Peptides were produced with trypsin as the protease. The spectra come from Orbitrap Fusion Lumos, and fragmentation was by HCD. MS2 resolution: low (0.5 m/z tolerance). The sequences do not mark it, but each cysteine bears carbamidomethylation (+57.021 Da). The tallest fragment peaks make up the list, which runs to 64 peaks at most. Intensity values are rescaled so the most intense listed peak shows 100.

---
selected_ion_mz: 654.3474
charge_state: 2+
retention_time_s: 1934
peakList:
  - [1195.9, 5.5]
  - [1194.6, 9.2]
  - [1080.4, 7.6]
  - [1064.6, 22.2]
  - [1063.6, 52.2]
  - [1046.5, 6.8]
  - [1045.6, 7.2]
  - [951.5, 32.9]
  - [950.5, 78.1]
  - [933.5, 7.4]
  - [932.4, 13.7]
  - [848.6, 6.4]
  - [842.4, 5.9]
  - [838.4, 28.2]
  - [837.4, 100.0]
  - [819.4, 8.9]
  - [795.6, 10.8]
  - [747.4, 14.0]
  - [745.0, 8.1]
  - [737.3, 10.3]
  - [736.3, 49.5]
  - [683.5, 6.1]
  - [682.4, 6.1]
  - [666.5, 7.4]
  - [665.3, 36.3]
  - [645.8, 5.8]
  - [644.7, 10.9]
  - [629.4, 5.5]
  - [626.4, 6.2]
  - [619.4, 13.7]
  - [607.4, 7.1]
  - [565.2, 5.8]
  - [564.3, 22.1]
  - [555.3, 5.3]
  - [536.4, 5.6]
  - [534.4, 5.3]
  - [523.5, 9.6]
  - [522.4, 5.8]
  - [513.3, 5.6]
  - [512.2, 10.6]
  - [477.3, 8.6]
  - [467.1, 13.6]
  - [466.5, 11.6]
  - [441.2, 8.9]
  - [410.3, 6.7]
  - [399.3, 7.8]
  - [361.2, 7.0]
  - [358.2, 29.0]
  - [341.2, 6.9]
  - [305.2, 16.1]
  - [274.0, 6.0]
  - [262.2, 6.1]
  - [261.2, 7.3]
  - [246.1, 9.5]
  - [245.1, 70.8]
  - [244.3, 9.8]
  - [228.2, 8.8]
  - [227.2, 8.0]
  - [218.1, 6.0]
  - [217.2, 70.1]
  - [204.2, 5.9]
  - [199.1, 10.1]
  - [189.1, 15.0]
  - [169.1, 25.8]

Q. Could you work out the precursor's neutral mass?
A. A neutral mass of 1306.680 Da follows from (m/z − 1.00728) × 2.

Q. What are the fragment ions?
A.
204.2  y2+ +GK
305.2  y3+ +T
477.3  y5+ +GD
564.3  y6+ +S
665.3  y7+ +T
736.3  y8+ +A
837.4  y9+ +T
950.5  y10+ +L
1063.6  y11+ +I
1194.6  y12+ +M
245.1  b2+ +IM
358.2  b3+ +I
819.4  y9-H2O+
932.4  y10-H2O+
1045.6  y11-H2O+
523.5  y11-H2O++
227.2  b2-H2O+
228.2  b2-NH3+
341.2  b3-NH3+
555.3  b5-NH3+
626.4  b6-NH3+
217.2  a2+
565.2  y6+ 13C
666.5  y7+ 13C
737.3  y8+ 13C
838.4  y9+ 13C
951.5  y10+ 13C
1064.6  y11+ 13C

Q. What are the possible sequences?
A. IMILTATSGDTGK, 99%

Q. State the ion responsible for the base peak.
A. That's y9+ at m/z 837.4, in other words the last 9 residues (TATSGDTGK), charge 1+.